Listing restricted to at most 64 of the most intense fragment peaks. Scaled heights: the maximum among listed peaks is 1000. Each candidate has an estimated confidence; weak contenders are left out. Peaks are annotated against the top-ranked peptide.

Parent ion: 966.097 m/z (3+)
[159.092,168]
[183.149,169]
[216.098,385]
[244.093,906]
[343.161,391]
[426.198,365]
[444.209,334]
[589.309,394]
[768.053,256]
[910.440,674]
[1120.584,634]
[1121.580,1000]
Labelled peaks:
ion	m/z
y_4	589.309
y_7	910.440
y_9	1120.584
b_2	244.093
b_3	343.161
b_4	444.209
b_4-H2O	426.198
a_2	216.098
imm W	159.092
Peptide call: (+57.02)-DAVTLTWC(+57.02)EPDDDGGSPITGYWVER (prob. 40%); or other (prob. 60%)
Observed mass: 2895.269 Da

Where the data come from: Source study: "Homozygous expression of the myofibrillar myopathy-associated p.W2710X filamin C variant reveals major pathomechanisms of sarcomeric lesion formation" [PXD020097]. Organism(s): Mus musculus. Sample details: material: soleus muscle fiber sarcoplasm, laser-microdissected; extract: tryptic digest. Cleaved with trypsin. Source instrument: Q Exactive.